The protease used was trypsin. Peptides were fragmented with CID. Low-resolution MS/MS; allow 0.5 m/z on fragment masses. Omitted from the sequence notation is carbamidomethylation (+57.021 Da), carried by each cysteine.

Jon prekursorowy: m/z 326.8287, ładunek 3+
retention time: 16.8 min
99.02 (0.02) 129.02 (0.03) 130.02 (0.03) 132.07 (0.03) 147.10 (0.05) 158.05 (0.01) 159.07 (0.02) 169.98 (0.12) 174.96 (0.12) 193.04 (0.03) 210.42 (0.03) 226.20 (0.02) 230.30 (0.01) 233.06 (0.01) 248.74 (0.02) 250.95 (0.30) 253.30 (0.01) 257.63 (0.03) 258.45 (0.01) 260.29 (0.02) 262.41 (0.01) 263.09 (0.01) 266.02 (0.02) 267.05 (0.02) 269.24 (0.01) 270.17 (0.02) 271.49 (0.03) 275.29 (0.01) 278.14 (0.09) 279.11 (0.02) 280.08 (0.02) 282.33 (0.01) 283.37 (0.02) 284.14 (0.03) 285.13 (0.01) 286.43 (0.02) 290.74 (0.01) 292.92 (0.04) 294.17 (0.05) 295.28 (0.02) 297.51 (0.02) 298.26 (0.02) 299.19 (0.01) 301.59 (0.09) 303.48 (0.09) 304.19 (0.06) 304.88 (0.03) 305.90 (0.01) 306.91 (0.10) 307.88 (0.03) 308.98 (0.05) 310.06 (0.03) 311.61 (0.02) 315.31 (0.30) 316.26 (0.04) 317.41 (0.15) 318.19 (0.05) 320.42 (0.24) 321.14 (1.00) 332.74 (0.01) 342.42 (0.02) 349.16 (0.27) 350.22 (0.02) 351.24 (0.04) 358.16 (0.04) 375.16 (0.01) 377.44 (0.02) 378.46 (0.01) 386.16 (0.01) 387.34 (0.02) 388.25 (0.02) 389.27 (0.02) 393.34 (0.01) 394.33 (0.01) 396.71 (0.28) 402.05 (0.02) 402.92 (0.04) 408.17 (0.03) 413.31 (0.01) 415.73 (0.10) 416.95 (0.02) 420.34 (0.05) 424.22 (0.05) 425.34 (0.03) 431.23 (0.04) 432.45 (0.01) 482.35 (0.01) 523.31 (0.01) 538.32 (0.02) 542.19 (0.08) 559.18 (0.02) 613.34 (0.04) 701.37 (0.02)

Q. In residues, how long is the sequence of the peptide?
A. A total of 8 residues.

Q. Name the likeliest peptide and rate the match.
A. WKDEAAMK
Probability correct: 99%

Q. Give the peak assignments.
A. 147.10 -> y1; 278.14 -> y2; 349.16 -> y3; 420.34 -> y4; 396.71 -> y7^2; 315.31 -> b2; 280.08 -> b4^2; 351.24 -> b6^2; 542.19 -> b4-17; 306.91 -> b5-18^2; 321.14 -> precursor-18^3; 350.22 -> y3 isotope

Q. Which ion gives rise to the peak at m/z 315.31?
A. m/z 315.31 is b2: the first 2 residues (WK), charge 1+.

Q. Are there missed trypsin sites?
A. After K2; 1 in total.